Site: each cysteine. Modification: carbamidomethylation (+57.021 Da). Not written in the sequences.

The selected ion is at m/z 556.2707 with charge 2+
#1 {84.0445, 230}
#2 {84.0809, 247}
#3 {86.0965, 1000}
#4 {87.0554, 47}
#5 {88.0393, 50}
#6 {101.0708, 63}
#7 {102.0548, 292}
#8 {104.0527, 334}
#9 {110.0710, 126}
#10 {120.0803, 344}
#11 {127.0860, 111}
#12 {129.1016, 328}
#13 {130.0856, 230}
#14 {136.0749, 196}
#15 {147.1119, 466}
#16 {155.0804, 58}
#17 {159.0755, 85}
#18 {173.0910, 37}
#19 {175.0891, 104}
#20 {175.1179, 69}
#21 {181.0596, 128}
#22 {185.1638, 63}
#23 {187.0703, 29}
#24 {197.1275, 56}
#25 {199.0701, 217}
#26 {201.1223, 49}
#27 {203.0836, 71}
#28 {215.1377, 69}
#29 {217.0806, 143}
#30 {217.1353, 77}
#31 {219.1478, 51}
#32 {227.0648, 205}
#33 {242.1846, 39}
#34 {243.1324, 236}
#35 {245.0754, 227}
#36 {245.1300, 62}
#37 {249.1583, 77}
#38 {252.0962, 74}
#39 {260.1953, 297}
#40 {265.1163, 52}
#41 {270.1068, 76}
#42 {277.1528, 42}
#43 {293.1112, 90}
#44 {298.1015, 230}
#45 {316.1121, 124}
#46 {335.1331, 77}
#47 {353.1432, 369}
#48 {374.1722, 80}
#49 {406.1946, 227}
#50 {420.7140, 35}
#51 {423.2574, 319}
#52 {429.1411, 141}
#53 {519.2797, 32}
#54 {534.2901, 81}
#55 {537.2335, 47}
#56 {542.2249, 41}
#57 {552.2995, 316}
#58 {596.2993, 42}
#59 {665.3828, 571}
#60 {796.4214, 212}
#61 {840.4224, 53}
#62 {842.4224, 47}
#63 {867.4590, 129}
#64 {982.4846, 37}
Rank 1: EDAMLEYLK (prob. 99%)
Molecular formula: C49H78N10O17S; Calculated mass: 1110.5267 Da; Error: +0.1 ppm; Cleavages seen: 8 of 8; Taxon: Sparus aurata; Order not shown by the fragments: none
Interpreted peaks: 147.1119 y1 | 260.1953 y2 | 423.2574 y3 | 552.2995 y4 | 665.3828 y5 | 796.4214 y6 | 867.4590 y7 | 982.4846 y8 | 245.0754 b2 | 316.1121 b3 | 129.1016 y1-H2O | 130.0856 y1-NH3 | 242.1846 y2-H2O | 534.2901 y4-H2O | 227.0648 b2-H2O | 298.1015 b3-H2O | 429.1411 b4-H2O | 542.2249 b5-H2O | 102.0548 a1 | 217.0806 a2 | 159.0755 internal DA-CO | 175.0891 internal AM-CO | 187.0703 internal DA | 203.0836 internal AM | 215.1377 internal LE-CO | 217.1353 internal ML-CO | 243.1324 internal LE | 245.1300 internal ML | 249.1583 internal YL-CO | 265.1163 internal EY-CO | 277.1528 internal YL | 293.1112 internal EY | 374.1722 internal MLE | 406.1946 internal LEY | 519.2797 internal LEYL | 537.2335 internal MLEY | 84.0445 Imm-E-H2O | 84.0809 Imm-K-NH3 | 86.0965 Imm-L/I | 88.0393 Imm-D | 104.0527 Imm-M | 136.0749 Imm-Y

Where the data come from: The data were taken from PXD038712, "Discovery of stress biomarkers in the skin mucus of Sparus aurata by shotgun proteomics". The sample originates from Sparus aurata. Recorded for this sample: material: skin mucus; treatment: repeated net-handling. Digestion of the proteins employed trypsin. Note that the instrument was Q Exactive.